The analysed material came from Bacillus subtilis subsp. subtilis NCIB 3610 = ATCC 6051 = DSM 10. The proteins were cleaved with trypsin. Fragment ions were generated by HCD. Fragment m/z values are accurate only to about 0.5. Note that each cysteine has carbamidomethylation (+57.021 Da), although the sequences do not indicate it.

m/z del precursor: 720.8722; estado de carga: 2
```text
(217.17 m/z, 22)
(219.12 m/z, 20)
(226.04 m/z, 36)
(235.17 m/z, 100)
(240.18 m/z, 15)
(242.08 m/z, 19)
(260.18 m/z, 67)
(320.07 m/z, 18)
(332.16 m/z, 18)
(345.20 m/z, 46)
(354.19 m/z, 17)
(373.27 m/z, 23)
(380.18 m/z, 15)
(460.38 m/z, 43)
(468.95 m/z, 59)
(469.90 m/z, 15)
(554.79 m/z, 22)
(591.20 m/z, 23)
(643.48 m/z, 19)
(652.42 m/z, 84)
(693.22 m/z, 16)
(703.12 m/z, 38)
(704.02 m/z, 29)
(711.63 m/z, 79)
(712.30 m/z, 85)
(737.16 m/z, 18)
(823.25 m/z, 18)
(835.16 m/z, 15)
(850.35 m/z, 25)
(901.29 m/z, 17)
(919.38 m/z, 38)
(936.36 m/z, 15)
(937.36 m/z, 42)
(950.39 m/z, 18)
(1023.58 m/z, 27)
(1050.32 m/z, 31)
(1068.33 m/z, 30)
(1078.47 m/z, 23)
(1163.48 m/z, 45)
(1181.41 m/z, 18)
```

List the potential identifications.
HPQQDMISMLLK, 99%

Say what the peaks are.
235.17 is b2+, 652.42 is y11++, 711.63 is p-H2O++, 260.18 is y2+, 345.20 is b3-H2O+, 1163.48 is b10-H2O+, 937.36 is b8+, 919.38 is b8-H2O+, 1050.32 is b9-H2O+, 1068.33 is b9+, 850.35 is b7+, 1078.47 is y9+, 591.20 is y5+ or b10++, 373.27 is y3+, 217.17 is b2-H2O+, 242.08 is y2-H2O+, 643.48 is y11-H2O++, 737.16 is b6+, 1181.41 is b10+, 950.39 is y8+